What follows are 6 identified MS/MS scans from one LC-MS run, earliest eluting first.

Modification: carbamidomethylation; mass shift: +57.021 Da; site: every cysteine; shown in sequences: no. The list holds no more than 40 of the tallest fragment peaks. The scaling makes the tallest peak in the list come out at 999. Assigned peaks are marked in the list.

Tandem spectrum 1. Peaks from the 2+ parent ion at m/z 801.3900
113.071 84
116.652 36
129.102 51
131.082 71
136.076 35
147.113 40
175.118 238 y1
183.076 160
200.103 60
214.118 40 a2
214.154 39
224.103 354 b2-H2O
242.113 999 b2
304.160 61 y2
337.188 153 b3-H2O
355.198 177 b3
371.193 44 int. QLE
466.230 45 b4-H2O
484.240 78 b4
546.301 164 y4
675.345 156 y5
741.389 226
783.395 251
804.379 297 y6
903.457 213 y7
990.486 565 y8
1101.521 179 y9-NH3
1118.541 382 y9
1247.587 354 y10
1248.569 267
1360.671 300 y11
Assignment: (ac)-AQLEQSVEENKER
ID confidence: 85%
Monoisotopic mass: 1600.7693 Da; Error: -2.4 ppm; Cleavages seen: 10 of 12

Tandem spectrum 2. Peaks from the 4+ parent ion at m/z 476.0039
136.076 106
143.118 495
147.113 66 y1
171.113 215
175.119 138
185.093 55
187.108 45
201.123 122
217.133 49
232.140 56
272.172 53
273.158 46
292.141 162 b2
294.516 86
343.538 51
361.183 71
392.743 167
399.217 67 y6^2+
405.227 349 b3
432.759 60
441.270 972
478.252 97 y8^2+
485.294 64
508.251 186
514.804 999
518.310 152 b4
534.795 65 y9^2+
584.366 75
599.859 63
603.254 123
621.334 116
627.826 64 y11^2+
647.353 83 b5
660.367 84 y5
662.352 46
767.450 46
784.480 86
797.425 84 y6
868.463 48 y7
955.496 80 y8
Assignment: (+26)-HQLLEADISAHEDRLK
ID confidence: 85%
Monoisotopic mass: 1899.9803 Da; Error: +3.3 ppm; Cleavages seen: 10 of 15

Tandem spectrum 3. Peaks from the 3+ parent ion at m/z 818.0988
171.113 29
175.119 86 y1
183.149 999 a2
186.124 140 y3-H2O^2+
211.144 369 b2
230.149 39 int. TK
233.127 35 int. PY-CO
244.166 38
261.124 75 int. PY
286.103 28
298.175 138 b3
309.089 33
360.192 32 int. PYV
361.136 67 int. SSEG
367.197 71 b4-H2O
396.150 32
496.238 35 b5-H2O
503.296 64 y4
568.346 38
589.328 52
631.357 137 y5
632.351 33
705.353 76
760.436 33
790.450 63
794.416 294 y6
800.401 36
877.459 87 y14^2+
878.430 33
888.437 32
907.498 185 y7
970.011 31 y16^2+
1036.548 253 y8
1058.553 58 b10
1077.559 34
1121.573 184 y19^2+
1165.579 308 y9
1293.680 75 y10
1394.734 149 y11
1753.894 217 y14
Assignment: (+26)-ALSSEGKPYVTKEELYQNLTR
ID confidence: 85%
Monoisotopic mass: 2451.2646 Da; Error: +4.1 ppm; Cleavages seen: 13 of 20

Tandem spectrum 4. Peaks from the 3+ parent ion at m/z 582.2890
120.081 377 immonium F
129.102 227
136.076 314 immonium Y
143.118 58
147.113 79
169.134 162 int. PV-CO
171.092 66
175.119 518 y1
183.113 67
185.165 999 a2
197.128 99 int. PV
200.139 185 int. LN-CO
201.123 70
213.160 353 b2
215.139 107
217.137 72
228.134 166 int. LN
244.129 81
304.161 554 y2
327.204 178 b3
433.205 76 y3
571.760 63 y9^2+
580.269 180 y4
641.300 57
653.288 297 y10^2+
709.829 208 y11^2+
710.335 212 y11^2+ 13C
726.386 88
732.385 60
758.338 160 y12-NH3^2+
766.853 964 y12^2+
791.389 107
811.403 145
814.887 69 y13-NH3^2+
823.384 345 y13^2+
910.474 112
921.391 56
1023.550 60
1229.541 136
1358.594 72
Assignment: VLNLYTPVNEFEER with a sodium ion in place of a proton (+21.982 Da) (unlocalised)
ID confidence: 90%

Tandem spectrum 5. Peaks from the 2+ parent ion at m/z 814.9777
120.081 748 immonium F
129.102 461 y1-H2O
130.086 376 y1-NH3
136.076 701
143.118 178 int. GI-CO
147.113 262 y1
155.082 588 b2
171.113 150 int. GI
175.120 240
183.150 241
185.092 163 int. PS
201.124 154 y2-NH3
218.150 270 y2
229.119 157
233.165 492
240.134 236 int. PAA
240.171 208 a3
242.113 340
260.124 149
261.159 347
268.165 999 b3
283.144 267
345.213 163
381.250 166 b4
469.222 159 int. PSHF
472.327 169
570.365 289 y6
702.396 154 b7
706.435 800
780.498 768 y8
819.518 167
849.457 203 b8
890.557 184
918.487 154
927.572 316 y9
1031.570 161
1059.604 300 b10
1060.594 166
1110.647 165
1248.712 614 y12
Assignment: (+26)-AGILPSHFPLPAAIAK
ID confidence: 85%
Monoisotopic mass: 1627.9450 Da; Error: -2.5 ppm; Cleavages seen: 8 of 15

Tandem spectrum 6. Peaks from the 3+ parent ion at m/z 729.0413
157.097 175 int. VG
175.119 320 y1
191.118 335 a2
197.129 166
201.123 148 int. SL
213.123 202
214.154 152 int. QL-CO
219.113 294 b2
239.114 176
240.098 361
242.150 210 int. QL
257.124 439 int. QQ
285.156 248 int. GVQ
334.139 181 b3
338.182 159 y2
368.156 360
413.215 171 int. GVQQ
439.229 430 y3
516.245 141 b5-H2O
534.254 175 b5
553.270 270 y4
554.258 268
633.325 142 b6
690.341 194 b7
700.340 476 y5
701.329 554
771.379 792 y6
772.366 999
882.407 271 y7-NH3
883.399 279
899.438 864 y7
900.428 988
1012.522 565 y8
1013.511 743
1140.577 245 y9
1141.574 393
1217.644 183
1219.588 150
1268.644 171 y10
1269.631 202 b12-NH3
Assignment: FAN(deam)SLVGVQQQLQAFNTYR
ID confidence: 99%
Monoisotopic mass: 2184.0964 Da; Error: +2.6 ppm; Cleavages seen: 15 of 18

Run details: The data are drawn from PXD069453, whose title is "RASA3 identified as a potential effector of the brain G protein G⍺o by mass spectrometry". This one is from Mus musculus. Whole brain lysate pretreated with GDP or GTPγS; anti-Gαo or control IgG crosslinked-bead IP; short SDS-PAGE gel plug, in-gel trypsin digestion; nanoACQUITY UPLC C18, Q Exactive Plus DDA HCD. The sample: material: whole brain lysate immunoprecipitate; treatment: control IgG IP; extract: gel plug in-gel tryptic digest. The protease here was trypsin. Source instrument: Q Exactive Plus.